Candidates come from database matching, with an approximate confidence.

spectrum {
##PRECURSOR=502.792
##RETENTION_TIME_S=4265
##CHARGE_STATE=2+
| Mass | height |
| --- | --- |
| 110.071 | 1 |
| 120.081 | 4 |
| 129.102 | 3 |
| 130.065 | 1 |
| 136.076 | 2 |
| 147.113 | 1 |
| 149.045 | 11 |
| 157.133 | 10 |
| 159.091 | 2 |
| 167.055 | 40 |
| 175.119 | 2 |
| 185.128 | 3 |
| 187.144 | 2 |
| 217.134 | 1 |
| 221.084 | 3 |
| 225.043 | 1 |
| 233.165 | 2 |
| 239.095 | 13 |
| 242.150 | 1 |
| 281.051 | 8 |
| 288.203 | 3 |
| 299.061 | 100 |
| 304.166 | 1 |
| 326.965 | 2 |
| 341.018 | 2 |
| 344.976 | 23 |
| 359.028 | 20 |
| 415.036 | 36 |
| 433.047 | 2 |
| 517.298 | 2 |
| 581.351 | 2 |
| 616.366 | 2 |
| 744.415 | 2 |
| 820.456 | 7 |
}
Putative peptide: ALGFVEQLK
Match confidence: probable, 90%
Competing matches: nothing close
Chemical formula: C47H77N11O13 | Monoisotopic mass: 1003.5702 Da | Bonds covered: 5 of 8 | Source protein: MICOS complex subunit MIC60 (A0A0F7SIR0) | Position in protein: 375-383 | Taxon: Phaffia rhodozyma
Peak assignments: 147.113 y(1), 517.298 y(4), 616.366 y(5), 820.456 y(7), 185.128 b(2), 242.150 b(3), 129.102 y(1)-H2O, 157.133 a(2), 120.081 Imm-F

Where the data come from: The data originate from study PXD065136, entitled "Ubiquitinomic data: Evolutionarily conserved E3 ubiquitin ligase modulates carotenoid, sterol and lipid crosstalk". The sample is from Phaffia rhodozyma. Protein digestion was performed with trypsin. Fragmentation was carried out by HCD, with Q Exactive HF-X as the instrument.